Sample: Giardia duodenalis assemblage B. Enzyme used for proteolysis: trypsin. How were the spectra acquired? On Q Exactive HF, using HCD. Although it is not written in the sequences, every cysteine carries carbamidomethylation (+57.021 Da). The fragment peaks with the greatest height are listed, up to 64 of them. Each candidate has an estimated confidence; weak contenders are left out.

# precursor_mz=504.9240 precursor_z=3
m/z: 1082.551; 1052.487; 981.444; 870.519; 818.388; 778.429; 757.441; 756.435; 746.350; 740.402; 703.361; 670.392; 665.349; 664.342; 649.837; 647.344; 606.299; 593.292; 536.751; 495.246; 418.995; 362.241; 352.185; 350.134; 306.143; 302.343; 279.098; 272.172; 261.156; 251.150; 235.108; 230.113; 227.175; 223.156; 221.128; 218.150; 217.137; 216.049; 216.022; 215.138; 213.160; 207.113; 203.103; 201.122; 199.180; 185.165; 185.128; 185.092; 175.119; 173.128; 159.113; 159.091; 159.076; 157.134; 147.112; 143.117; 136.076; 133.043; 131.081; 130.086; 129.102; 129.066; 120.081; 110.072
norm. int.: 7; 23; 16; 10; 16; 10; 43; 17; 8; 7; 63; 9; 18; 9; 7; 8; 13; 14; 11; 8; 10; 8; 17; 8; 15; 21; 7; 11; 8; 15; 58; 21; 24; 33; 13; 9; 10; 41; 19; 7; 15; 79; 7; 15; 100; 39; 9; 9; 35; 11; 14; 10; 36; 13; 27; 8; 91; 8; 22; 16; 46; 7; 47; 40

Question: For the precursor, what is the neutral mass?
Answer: A neutral mass of 1511.750 Da follows from (m/z − 1.00728) × 3.

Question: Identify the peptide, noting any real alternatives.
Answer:
1. LIAYAYDPDESKK: confident

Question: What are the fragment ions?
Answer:
199.180,a2
136.076,imm. Y
703.361,y6
129.102,y1-H2O
147.112,y1
227.175,b2
1052.487,y9
352.185,y6^2
130.086,y1-NH3
981.444,y8
818.388,y7
306.143,int AYA
350.134,int AYD
362.241,y3

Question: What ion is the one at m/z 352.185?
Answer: The peak at m/z 352.185 comes from y6^2, that is, the last 6 residues (PDESKK), charge 2+.

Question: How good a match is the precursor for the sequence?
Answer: Theoretical m/z = 504.9242, thus error = -0.4 ppm.

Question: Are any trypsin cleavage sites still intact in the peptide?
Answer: It contains 1, located after K12.